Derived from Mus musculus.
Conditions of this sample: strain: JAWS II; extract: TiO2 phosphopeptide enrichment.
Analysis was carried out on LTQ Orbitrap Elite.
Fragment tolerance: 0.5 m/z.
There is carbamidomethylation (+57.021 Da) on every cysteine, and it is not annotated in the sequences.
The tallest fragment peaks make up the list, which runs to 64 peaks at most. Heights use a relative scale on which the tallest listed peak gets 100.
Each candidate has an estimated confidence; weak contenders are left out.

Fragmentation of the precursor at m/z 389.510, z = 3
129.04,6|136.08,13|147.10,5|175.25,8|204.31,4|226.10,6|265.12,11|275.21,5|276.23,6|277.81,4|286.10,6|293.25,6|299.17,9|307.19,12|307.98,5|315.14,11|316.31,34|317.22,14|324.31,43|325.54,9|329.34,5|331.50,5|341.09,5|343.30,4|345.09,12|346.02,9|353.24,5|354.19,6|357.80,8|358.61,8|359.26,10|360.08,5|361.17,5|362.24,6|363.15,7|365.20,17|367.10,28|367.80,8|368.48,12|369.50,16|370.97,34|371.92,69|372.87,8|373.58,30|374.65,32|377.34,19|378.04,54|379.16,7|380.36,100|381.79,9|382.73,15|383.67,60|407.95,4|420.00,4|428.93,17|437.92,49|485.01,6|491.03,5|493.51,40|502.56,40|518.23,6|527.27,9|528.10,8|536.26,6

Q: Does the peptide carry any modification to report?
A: Yes. Reportable: phosphorylation on T4 and oxidation on M8.

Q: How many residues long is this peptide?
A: Residues: 9.

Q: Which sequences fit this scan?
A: RDGT[Phospho]HVVM[Oxidation]R
Est. probability: 0.90

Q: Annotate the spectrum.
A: 175.25 y1; 275.21 b5-H3PO4^2; 324.31 b5^2; 373.58 b6^2; 383.67 p-H2O^3